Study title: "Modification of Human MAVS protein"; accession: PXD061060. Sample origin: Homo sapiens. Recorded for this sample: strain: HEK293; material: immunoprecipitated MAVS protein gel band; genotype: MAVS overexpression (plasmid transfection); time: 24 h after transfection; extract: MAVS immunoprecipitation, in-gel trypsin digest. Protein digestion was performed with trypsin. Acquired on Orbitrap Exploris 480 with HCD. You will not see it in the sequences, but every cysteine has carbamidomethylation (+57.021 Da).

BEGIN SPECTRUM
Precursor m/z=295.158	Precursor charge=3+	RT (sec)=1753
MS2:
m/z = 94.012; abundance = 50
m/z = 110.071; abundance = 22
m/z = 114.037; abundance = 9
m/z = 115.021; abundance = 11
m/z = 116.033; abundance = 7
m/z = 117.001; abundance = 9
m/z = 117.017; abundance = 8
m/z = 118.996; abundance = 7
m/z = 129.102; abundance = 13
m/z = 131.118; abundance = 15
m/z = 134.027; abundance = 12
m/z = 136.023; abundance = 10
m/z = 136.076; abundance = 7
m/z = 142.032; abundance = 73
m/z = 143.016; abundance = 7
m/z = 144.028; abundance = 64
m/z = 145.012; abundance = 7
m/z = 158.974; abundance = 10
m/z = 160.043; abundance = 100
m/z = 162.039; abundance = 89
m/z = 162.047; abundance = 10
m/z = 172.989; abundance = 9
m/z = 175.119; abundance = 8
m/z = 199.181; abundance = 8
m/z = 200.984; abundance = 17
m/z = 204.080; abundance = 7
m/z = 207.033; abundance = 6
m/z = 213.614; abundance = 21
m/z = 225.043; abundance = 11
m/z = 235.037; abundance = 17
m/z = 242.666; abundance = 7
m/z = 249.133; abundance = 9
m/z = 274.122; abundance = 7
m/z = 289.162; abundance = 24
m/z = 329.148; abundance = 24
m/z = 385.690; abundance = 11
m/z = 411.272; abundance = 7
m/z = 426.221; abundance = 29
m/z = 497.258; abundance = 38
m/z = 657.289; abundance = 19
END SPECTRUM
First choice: ILCAHGGR
Match confidence: 99%
Modifications: only the fixed ones
Monoisotopic mass: 882.4494 Da
Share of listed intensity explained: 26%
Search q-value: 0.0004
Protein match: Zinc finger CCCH-type antiviral protein 1 (ZC3HAV1, Q7Z2W4)
Taxon: Homo sapiens
Precursor neutral mass: 882.452 Da
Ion assignments: 110.071 (immonium H), 175.119 (y1), 199.181 (a2), 213.614 (y4++), 249.133 (y5++), 289.162 (y3), 329.148 (y6++), 385.690 (y7++), 426.221 (y4), 497.258 (y5), 657.289 (y6)